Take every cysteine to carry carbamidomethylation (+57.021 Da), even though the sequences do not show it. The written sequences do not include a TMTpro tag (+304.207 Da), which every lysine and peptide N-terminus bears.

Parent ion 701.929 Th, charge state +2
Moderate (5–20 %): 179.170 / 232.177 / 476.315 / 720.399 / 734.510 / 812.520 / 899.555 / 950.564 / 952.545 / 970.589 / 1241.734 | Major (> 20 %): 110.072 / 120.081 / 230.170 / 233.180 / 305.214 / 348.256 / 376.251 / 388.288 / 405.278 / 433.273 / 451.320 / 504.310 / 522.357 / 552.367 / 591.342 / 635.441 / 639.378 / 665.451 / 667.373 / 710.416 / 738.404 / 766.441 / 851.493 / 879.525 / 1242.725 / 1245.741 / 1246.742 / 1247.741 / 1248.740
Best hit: QASFLTK
Probability: 99%
Alternatives: nothing close
Modifications: only the fixed ones | Formula: C52[13C]14H109N11[15N]4O17 | Calculated mass: 1401.8477 Da | Explained intensity: 50% | Backbone bonds with an ion: 6 of 6 | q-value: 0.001 | Taxon: Homo sapiens | Observed mass: 1401.843 Da | Residues the ladder does not order: none
Assignments: 120.081 = imm(F) | 305.214 = tag ion | 405.278 = a1 | 433.273 = b1 | 451.320 = y1 | 476.315 = a2 | 504.310 = b2 | 552.367 = y2 | 591.342 = b3 | 665.451 = y3 | 710.416 = a4 | 720.399 = b4-H2O | 738.404 = b4 | 812.520 = y4 | 851.493 = b5 | 899.555 = y5 | 952.545 = b6 | 970.589 = y6

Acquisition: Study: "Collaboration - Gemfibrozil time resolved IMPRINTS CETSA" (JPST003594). Sample origin: Homo sapiens. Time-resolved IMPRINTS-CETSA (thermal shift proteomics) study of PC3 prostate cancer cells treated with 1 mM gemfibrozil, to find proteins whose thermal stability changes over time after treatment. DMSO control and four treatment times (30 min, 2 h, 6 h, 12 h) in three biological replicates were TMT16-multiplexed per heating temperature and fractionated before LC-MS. Sample details: strain: PC3; fraction: 17. Cleaved with trypsin. For these measurements the instrument was Q Exactive and fragmentation was done by HCD.